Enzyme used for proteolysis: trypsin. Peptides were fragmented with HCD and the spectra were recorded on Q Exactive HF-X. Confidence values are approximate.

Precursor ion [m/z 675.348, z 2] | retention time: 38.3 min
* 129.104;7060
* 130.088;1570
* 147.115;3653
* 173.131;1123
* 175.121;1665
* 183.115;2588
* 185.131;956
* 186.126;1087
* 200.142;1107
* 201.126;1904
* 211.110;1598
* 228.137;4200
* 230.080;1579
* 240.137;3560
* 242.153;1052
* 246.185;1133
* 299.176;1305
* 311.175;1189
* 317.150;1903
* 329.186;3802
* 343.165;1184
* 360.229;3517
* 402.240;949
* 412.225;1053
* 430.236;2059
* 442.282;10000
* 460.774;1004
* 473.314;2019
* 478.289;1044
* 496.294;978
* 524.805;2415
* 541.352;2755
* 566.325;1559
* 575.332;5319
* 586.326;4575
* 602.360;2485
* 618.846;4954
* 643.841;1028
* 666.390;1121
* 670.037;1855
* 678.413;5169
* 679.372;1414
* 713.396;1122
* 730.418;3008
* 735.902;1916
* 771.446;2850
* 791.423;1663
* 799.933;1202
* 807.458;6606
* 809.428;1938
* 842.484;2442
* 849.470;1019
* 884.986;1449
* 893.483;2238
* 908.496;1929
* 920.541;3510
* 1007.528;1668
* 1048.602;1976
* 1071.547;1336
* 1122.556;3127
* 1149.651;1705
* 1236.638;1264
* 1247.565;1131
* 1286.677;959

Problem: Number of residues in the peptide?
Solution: Residues: 11.

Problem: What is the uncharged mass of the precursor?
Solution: With 1.00728 as the proton mass, (m/z − 1.00728) × 2 = 1348.681 Da.

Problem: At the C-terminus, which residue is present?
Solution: K = lysine.

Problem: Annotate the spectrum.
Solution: y1 147.12, y2 246.19, y3 360.23, y4 473.31, y5 602.36, y6 730.42, y7 893.48, y8 1007.53, y9 1122.56, b2 228.14, b3 343.17, y1-H2O 129.10, y1-NH3 130.09, y6-NH3 713.40, b2-NH3 211.11, a2 200.14

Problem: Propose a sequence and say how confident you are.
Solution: LNDNYQEINVK
Match confidence: 99%
Another precursor seems to contribute: ISTGAIEHVPVAR (2+), giving y1 175.12, b2 201.13, b5 430.24, y4 442.28, y5 541.35, y6 678.41, y7 807.46, b8 809.43, b9 908.50, y8 920.54, y10 1048.60, y11 1149.65